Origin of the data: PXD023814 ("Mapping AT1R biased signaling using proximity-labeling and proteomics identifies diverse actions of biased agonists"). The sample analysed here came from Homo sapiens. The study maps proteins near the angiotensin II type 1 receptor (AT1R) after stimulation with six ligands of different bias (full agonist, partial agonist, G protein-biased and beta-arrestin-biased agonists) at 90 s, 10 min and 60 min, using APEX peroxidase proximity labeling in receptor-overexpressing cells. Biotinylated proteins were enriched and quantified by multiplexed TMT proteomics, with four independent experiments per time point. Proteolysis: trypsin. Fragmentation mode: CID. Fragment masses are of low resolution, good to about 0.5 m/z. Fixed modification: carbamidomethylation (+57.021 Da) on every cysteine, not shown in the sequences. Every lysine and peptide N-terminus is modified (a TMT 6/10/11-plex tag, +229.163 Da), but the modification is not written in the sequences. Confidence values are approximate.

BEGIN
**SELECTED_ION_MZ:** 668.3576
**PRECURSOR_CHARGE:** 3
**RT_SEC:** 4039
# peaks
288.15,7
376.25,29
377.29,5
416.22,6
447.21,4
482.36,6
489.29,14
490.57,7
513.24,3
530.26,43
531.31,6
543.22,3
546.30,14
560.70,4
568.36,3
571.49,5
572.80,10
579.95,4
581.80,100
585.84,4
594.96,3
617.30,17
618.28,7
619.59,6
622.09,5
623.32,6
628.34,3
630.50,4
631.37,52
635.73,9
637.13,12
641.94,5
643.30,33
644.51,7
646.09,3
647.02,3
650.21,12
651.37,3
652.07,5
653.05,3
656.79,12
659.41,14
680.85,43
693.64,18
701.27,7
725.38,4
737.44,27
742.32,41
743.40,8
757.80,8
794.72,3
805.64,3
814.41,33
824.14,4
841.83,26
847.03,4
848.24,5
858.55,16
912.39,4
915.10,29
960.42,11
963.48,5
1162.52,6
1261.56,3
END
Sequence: MPDQFDQAVVLNQLR, near certain, 99%
PTMs: only the fixed ones | Error: +0.0 ppm | Explained intensity: 59% | Source protein: Unconventional myosin-X (MYO10, Q9HD67) | Residues: 644-658 | Measured neutral mass: 2002.051 Da
Peak annotations:
m/z 288.15: y2+
m/z 416.22: y3+
m/z 530.26: y4+
m/z 643.30: y5+
m/z 742.32: y6+
m/z 912.39: y8+
m/z 652.07: y11++
m/z 701.27: b4+
m/z 848.24: b5+
m/z 963.48: b6+
m/z 546.30: b7++
m/z 1162.52: b8+
m/z 581.80: b8++
m/z 1261.56: b9+
m/z 631.37: b9++
m/z 680.85: b10++
m/z 737.44: b11++
m/z 858.55: b13++
m/z 915.10: b14++
m/z 513.24: y4-NH3+
m/z 725.38: y6-NH3+
m/z 572.80: b8-H2O++
m/z 531.31: y4+ iso1
m/z 743.40: y6+ iso1